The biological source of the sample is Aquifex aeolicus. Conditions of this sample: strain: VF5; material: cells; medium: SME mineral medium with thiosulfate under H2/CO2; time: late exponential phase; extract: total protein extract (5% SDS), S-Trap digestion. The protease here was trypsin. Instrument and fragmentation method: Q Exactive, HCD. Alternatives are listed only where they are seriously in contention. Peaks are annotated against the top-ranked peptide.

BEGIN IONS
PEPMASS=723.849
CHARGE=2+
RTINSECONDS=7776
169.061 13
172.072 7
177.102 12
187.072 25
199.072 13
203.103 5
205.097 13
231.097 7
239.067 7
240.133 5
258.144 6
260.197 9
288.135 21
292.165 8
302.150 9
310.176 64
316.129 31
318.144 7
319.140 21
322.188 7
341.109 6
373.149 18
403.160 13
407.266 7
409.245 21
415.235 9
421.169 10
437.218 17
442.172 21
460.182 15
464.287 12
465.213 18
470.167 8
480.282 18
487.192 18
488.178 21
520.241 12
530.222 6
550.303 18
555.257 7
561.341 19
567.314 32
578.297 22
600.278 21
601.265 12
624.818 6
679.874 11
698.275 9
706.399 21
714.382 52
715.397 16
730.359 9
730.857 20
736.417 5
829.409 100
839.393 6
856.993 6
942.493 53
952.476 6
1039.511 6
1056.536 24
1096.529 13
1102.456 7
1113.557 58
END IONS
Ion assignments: 310.176 y2 +YK, 409.245 y3 +V, 480.282 y4 +A, 567.314 y5 +S, 714.382 y6 +F, 829.409 y7 +D, 942.493 y8 +L, 1056.536 y9 +N, 1113.557 y10 +G, 187.072 b2 +EG, 292.165 y2-H2O, 1039.511 y9-NH3, 1096.529 y10-NH3, 169.061 b2-H2O, 316.129 b3-H2O, 373.149 b4-H2O, 487.192 b5-H2O, 488.178 b5-NH3, 600.278 b6-H2O, 601.265 b6-NH3, 172.072 internal GN, 177.102 internal GF-CO, 205.097 internal GF, 240.133 internal SAV-H2O, 258.144 internal SAV, 319.140 internal FGN, 421.169 internal DFSA
Ranked matches:
1. EGFGNLDFSAVYK | 0.99
Intensity explained: 62%; Backbone bonds with an ion: 10 of 12; Protein: 3-hydroxyisobutyrate dehydrogenase (hibD, O66454); Organism: Aquifex aeolicus; Measured neutral mass: 1445.683 Da; Residues the ladder does not order: E1-G2, Y12-K13